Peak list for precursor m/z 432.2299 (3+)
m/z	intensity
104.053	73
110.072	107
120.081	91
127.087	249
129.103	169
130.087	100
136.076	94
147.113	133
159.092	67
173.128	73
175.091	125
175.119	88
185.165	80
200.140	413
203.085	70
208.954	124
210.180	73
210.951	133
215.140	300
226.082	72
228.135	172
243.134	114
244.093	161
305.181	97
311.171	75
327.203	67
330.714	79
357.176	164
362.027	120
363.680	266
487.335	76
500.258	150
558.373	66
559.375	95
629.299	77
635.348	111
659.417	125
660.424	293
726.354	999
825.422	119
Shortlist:
1. IENLVPEHTSR | near certain
Mods: none
Molecular formula: C55H91N17O19
Monoisotopic mass: 1293.6677 Da
Mass error: +0.1 ppm
Matched intensity: 40%
Backbone bonds with an ion: 7 of 10
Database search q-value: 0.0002
Source protein: Cd(2+)-exporting ATPase (CD630_05910, Q189D2)
Position in protein: 77-87
Species: Clostridioides difficile
Precursor neutral mass: 1293.668 Da
Residues whose order the peaks leave open: I1-E2, H8-S10
Annotation: 175.12 -> y1, 500.26 -> y4, 629.30 -> y5, 726.35 -> y6, 363.68 -> y6^2, 825.42 -> y7, 243.13 -> b2, 357.18 -> b3, 215.14 -> a2, 327.20 -> internal NLV, 110.07 -> immonium H

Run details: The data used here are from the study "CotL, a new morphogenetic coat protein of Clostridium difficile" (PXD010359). Species: Clostridioides difficile 630. Conditions of this sample: strain: 630; material: spores; extract: total spore proteins, urea 8 M. Enzymatic digestion was performed using trypsin. Which instrument and fragmentation? Q Exactive HF and HCD.